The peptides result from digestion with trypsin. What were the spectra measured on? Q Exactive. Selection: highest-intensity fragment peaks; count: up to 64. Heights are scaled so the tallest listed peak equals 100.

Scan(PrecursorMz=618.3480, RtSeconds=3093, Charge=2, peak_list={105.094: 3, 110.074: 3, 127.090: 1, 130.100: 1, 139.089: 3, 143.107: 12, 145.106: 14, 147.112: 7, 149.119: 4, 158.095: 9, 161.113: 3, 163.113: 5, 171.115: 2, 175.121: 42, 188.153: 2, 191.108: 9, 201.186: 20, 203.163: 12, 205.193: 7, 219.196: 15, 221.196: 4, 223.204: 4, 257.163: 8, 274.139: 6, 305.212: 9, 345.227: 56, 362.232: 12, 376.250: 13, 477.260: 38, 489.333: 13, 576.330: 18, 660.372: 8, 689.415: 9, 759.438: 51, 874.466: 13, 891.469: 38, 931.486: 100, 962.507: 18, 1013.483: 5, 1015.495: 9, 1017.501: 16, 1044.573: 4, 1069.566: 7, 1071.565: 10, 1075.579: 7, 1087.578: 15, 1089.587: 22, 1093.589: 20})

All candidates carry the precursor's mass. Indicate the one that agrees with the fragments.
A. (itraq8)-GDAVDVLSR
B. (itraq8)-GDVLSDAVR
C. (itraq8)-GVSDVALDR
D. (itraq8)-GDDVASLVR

Option B. b and y ions matched to peaks: 5 for A, 11 for B, 3 for C and 6 for D.

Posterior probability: 0.99
Peaks accounted for: 158.095 y(1)-NH3+ | 171.115 internal AV | 175.121 y(1)+ | 257.163 y(2)-NH3+ | 305.212 tag ion | 345.227 y(3)+ | 362.232 b(1)+ | 477.260 b(2)+ | 576.330 b(3)+ | 660.372 y(6)+ | 689.415 b(4)+ | 759.438 y(7)+ | 874.466 y(8)+ | 891.469 b(6)+ | 962.507 b(7)+